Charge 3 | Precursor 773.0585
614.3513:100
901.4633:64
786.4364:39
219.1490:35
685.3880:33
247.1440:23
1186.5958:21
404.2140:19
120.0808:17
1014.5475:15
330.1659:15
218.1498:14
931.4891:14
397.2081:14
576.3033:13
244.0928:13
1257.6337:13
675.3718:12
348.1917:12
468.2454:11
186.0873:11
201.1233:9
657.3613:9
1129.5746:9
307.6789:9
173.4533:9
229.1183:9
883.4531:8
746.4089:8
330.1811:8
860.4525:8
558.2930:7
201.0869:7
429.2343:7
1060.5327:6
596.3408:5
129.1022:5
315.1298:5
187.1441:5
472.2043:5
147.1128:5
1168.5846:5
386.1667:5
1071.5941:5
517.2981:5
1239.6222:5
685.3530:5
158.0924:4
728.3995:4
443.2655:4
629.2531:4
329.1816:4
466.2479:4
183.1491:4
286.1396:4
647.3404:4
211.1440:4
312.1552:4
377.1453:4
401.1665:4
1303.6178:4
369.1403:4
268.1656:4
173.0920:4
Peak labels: 120.0808 -> imm(F), 129.1022 -> y_1-H2O, 147.1128 -> y_1, 158.0924 -> int. AN-CO, 173.0920 -> int. TA, 183.1491 -> int. PL-CO, 186.0873 -> int. AN, 201.0869 -> int. AE, 201.1233 -> y_2-NH3, 211.1440 -> int. PL, 218.1498 -> y_2, 219.1490 -> a_2, 229.1183 -> int. LD, 244.0928 -> int. AGD, 247.1440 -> b_2, 268.1656 -> int. PLG, 286.1396 -> int. DVA, 307.6789 -> y_6 2+, 315.1298 -> int. NAE, 329.1816 -> y_3-H2O, 330.1659 -> y_3-NH3, 330.1811 -> b_3-H2O, 348.1917 -> b_3, 386.1667 -> int. ANAE, 397.2081 -> int. PLGE, 401.1665 -> int. GDLD, 404.2140 -> y_4, 429.2343 -> int. VTLD, 443.2655 -> b_4-H2O, 468.2454 -> int. PLGEA, 517.2981 -> y_5, 558.2930 -> b_5-H2O, 576.3033 -> b_5, 596.3408 -> y_6-H2O, 614.3513 -> y_6, 657.3613 -> b_6-H2O, 675.3718 -> b_6, 685.3880 -> y_7, 728.3995 -> b_7-H2O, 746.4089 -> b_7, 786.4364 -> y_8, 860.4525 -> b_8, 883.4531 -> y_9-H2O, 901.4633 -> y_9, 931.4891 -> b_9, 1014.5475 -> y_10, 1060.5327 -> b_10, 1129.5746 -> y_11, 1168.5846 -> y_12-H2O, 1186.5958 -> y_12, 1239.6222 -> y_13-H2O, 1257.6337 -> y_13, 1303.6178 -> b_13
Possible identities:
* FVTLDVANAEAGDLDTAPLGEAK (confident)
PTMs: none
Calculated monoisotopic mass: 2316.1485 Da
Share of listed intensity explained: 93%
Bond coverage: 19 of 22
Protein: 50S ribosomal protein L3 (SMUL_2703, A0AA86ANU7)
Protein positions: 70-92
Organism: Sulfurospirillum multivorans
Precursor neutral mass: 2316.154 Da
Order taken from the database: F1-V2, L4-D5, G20-E21

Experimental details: The study covers Sulfurospirillum multivorans and Sulfurospirillum cavolei NBRC 109482. Sample details: material: cells; extract: crude extract, short SDS gel cleanup. The digestion used trypsin. Recorded with HCD fragmentation (instrument: Orbitrap Fusion).